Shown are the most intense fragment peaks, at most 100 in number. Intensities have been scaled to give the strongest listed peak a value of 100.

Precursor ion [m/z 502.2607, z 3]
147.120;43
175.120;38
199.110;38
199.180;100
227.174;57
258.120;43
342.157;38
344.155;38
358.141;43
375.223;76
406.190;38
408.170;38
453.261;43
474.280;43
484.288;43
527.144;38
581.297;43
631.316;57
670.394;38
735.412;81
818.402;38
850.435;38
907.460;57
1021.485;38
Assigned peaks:
a(2)+: 199.180
b(2)+: 227.174
y(3)+: 375.223
b(6)-NH3+: 581.297
y(6)+: 735.412
y(7)+: 850.435
y(8)+: 907.460
y(9)+: 1021.485
Likeliest peptide: IIAADNGDAW[Trp->Kynurenin]VEVK [0.40]

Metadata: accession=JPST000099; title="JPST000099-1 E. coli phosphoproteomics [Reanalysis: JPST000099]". Organism(s): Escherichia coli. Recorded for this sample: extract: phosphopeptide enrichment. The protein sample was treated with trypsin for digestion. Instrument = TripleTOF 5600.